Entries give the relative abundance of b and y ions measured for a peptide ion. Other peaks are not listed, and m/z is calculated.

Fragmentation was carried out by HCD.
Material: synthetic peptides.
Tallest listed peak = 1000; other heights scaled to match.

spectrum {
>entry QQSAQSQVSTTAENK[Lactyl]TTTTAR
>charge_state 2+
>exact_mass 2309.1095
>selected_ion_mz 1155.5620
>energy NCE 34
| MZ | RA | Annotation |
| ---: | ---: | ---: |
| 175.12 | 148 | y1 |
| 257.12 | 192 | b2 |
| 415.19 | 182 | b4 |
| 549.30 | 157 | y5 |
| 1093.55 | 250 | y9 |
| 1146.54 | 236 | b11 |
| 1164.59 | 337 | y10 |
| 1265.63 | 331 | y11 |
| 1366.68 | 263 | y12 |
| 1453.71 | 1000 | y13 |
| 1552.78 | 329 | y14 |
| 1767.87 | 393 | y16 |
}

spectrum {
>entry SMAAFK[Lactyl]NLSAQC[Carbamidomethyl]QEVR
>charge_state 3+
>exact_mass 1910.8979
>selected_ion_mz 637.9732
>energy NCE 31
| MZ | RA | Annotation |
| ---: | ---: | ---: |
| 175.12 | 1000 | y1 |
| 219.08 | 177 | b2 |
| 266.15 | 15 | y4 2+ |
| 290.12 | 267 | b3 |
| 361.15 | 137 | b4 |
| 403.23 | 84 | y3 |
| 508.22 | 182 | b5 |
| 531.29 | 128 | y4 |
| 547.27 | 195 | b10 2+ |
| 708.34 | 122 | b6 |
| 819.38 | 15 | y6 |
| 819.87 | 22 | b14 2+ |
| 822.38 | 119 | b7 |
| 869.40 | 43 | b15 2+ |
| 935.47 | 36 | b8 |
| 1022.50 | 31 | b9 |
| 1093.53 | 16 | b10 |
}

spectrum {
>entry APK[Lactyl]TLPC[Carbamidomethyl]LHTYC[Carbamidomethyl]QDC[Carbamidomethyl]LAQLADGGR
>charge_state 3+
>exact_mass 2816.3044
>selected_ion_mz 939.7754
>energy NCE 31
| MZ | RA | Annotation |
| ---: | ---: | ---: |
| 169.10 | 314 | b2 |
| 175.12 | 271 | y1 |
| 232.14 | 23 | y2 |
| 289.16 | 860 | y3 |
| 369.21 | 1000 | b3 |
| 394.21 | 42 | y8 2+ |
| 404.19 | 276 | y4 |
| 470.26 | 233 | b4 |
| 475.23 | 463 | y5 |
| 545.79 | 48 | b9 2+ |
| 583.34 | 228 | b5 |
| 588.31 | 353 | y6 |
| 680.40 | 24 | b6 |
| 716.37 | 332 | y7 |
| 732.32 | 36 | y13 2+ |
| 757.86 | 16 | b12 2+ |
| 787.41 | 503 | y8 |
| 864.38 | 4 | y15 2+ |
| 900.49 | 93 | y9 |
| 1060.52 | 17 | y10 |
| 1090.57 | 10 | b9 |
| 1172.05 | 5 | b19 2+ |
| 1293.59 | 38 | b22 2+ |
}

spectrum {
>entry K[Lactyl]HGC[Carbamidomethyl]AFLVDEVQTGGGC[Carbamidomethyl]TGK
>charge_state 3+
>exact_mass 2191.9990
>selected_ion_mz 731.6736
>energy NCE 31
| MZ | RA | Annotation |
| ---: | ---: | ---: |
| 147.11 | 1000 | y1 |
| 204.13 | 719 | y2 |
| 305.18 | 583 | y3 |
| 338.18 | 580 | b2 |
| 387.17 | 45 | b6 2+ |
| 395.20 | 243 | b3 |
| 522.23 | 628 | y5 |
| 579.26 | 436 | y6 |
| 604.76 | 45 | y12 2+ |
| 636.28 | 752 | y7 |
| 728.85 | 555 | b12 2+ |
| 784.37 | 89 | y15 2+ |
| 807.88 | 112 | b14 2+ |
| 886.42 | 88 | b7 |
| 928.42 | 31 | y18 2+ |
| 996.95 | 65 | y19 2+ |
| 1229.56 | 19 | b10 |
| 1557.74 | 38 | b13 |
}